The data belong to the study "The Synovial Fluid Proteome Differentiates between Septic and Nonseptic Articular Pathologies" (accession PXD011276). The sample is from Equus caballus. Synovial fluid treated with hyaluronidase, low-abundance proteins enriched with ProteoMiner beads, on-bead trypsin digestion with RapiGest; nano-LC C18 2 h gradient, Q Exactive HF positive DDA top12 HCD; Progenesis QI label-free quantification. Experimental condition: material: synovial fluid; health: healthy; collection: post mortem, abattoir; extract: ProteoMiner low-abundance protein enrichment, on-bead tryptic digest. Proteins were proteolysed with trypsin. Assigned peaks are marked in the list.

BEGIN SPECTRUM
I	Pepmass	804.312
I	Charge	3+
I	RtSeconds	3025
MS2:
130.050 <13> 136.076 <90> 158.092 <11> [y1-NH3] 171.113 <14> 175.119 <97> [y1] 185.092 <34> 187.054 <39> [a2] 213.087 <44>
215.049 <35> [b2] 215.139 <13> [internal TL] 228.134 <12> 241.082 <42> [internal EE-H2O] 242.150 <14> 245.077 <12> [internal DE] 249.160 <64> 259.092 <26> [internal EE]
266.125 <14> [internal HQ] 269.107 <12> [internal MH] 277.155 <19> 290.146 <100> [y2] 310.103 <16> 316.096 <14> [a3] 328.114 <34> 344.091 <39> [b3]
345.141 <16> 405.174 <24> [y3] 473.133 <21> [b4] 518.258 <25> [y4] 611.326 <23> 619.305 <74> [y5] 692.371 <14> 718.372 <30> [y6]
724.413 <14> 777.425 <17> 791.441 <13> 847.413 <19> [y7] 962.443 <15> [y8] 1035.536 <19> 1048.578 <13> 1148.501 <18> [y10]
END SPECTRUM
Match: C[+39.9949]AEESC[+57.0215]FMHQADDEVTLDDR
Certainty: 0.75